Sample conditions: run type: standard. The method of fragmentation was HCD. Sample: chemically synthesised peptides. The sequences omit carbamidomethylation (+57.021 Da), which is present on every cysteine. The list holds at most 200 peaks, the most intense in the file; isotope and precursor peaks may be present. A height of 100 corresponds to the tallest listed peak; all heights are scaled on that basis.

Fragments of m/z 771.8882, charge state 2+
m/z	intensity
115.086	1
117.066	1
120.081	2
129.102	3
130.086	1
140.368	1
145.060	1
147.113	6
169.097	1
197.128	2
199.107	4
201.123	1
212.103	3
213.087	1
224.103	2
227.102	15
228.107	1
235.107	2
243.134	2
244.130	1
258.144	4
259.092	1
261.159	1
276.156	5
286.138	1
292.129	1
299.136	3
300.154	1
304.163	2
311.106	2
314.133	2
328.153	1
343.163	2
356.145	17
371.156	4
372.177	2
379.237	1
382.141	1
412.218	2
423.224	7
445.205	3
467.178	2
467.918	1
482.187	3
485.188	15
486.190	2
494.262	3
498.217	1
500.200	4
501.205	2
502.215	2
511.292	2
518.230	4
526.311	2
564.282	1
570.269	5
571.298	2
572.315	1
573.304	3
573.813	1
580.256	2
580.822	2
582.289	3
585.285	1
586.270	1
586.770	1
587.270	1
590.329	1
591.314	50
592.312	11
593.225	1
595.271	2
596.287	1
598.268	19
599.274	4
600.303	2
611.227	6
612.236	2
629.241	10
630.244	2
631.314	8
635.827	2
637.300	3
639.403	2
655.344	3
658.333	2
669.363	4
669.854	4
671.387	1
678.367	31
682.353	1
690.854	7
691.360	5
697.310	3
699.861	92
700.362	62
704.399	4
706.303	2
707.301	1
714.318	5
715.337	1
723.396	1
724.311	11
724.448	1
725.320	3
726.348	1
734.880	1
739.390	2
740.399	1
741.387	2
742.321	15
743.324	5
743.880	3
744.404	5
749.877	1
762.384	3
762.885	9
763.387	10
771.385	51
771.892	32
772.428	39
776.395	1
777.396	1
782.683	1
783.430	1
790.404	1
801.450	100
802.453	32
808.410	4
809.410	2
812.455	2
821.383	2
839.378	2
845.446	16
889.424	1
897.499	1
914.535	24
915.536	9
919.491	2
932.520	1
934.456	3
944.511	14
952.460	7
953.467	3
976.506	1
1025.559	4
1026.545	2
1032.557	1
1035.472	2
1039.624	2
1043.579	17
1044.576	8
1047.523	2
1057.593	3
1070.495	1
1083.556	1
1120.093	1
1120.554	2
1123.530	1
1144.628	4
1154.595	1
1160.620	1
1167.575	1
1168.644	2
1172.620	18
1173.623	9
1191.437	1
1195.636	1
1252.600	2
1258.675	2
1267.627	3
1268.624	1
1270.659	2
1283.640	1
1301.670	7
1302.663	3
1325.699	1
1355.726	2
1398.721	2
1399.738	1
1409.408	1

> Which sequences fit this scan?
GSPEEELPLPAFEK
Confidence in the match: secure, 99%

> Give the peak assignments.
117.066 = a2, 120.081 = imm(F), 129.102 = y1-H2O, 130.086 = y1-NH3, 145.060 = b2, 147.113 = y1, 169.097 = internal PA, 199.107 = internal PE-CO, 224.103 = b3-H2O, 227.102 = internal PE, 228.107 = internal PE iso1, 243.134 = internal EL, 258.144 = y2-H2O, 259.092 = internal EE, 276.156 = y2, 314.133 = internal SPE, 343.163 = a4, 356.145 = internal PEE, 371.156 = b4, 372.177 = internal EEL, 379.237 = internal PLPA, 423.224 = y3, 445.205 = internal PAFE, 482.187 = b5-H2O, 485.188 = internal PEEE, 486.190 = internal PEEE iso1, 494.262 = y4, 500.200 = b5, 501.205 = b5 iso1, 573.304 = y5-H2O, 591.314 = y5, 592.312 = y5 iso1, 598.268 = internal PEEEL, 599.274 = internal PEEEL iso1, 611.227 = b6-H2O, 612.236 = b6-H2O iso1, 629.241 = b6, 630.244 = b6 iso1, 655.344 = internal PLPAFE, 690.854 = y12-H2O 2+, 691.360 = y12-H2O 2+ iso1, 699.861 = y12 2+, 700.362 = y12 2+ iso1, 704.399 = y6, 724.311 = b7-H2O, 725.320 = b7-H2O iso1, 742.321 = b7, 743.324 = b7 iso1, 762.885 = precursor-H2O 2+, 763.387 = precursor-H2O 2+ iso1, 771.892 = precursor 2+, 801.450 = y7, 802.453 = y7 iso1, 839.378 = b8, 914.535 = y8, 915.536 = y8 iso1, 934.456 = b9-H2O, 952.460 = b9, 953.467 = b9 iso1, 1025.559 = y9-H2O, 1026.545 = y9-NH3, 1043.579 = y9, 1044.576 = y9 iso1, 1120.554 = b11, 1172.620 = y10, 1173.623 = y10 iso1, 1267.627 = b12, 1268.624 = b12 iso1, 1301.670 = y11, 1302.663 = y11 iso1, 1398.721 = y12